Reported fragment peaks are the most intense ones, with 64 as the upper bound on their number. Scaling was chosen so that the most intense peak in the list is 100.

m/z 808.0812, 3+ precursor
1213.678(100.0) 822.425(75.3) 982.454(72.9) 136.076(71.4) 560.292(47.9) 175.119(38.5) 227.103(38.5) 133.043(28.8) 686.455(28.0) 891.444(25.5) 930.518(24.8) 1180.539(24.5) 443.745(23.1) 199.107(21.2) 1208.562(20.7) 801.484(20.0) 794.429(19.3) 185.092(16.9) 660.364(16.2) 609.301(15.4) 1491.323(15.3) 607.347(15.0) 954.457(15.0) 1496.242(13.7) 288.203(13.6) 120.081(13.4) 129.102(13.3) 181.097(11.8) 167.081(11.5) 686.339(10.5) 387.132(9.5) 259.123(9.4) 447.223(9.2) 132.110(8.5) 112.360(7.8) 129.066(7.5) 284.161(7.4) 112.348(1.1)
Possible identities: {"RFQQVYC[Carbamidomethyl]PEPSVEDTIAILR isolated at M+1": 0.90}
Mods: carbamidomethylation on C7; Calculated mass: 2420.2158 Da; Intensity explained: 77%; Cleavages seen: 9 of 19; Precursor neutral mass: 2421.222 Da (M+1 peak)
What each peak is:
Imm-F	120.081
Imm-C(cam)	133.043
Imm-Y	136.076
internal-PS-H2O	167.081
y1	175.119
internal-PS	185.092
internal-PE-CO	199.107
internal-PE	227.103
internal-PSV	284.161
y2	288.203
internal-C[Carbamidomethyl]PE	387.132
b4	560.292
y11(2+)	607.347
y6	686.455
a6	794.429
y7	801.484
b6	822.425
y8	930.518
a7	954.457
b7	982.454
b9	1208.562
y11	1213.678

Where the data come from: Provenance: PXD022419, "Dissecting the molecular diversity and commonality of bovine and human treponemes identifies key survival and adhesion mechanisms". Sample details: material: cell pellet. Enzyme used for proteolysis: trypsin. Tandem mass spectra were obtained on Q Exactive.